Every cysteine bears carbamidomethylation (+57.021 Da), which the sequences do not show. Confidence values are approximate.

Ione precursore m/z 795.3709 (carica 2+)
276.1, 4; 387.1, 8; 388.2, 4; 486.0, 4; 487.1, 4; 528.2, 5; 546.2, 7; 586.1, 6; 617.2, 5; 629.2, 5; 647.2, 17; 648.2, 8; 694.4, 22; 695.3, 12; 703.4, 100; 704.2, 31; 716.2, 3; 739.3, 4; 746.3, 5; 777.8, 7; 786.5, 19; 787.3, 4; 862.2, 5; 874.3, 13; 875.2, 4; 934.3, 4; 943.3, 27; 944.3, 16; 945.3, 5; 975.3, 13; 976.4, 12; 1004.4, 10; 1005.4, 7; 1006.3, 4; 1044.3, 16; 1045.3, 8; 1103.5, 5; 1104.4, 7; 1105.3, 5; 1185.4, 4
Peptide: (pyro)-QKMDETGAELVEEK, probability 99%
Modified residues: cyclisation to pyroglutamate on the N-terminus
Chemical formula: C66H108N16O27S
Calculated monoisotopic mass: 1588.7291 Da
Precursor error: -1.1 ppm
Cleavages seen: 7 of 13
Residues whose order the peaks leave open: Q1-D4, G7-A8, L10-V11, E13-K14
Peak identities: 276.1 = y2, 617.2 = y5, 746.3 = y6, 874.3 = y8, 975.3 = y9, 1104.4 = y10, 486.0 = b4, 716.2 = b6, 1185.4 = b11, 786.5 = p-H2O(2+), 875.2 = y8+i, 1105.3 = y10+i

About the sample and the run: Cleavage enzyme: trypsin. For these spectra the fragmentation method was CID. Fragment tolerance: 0.5 m/z.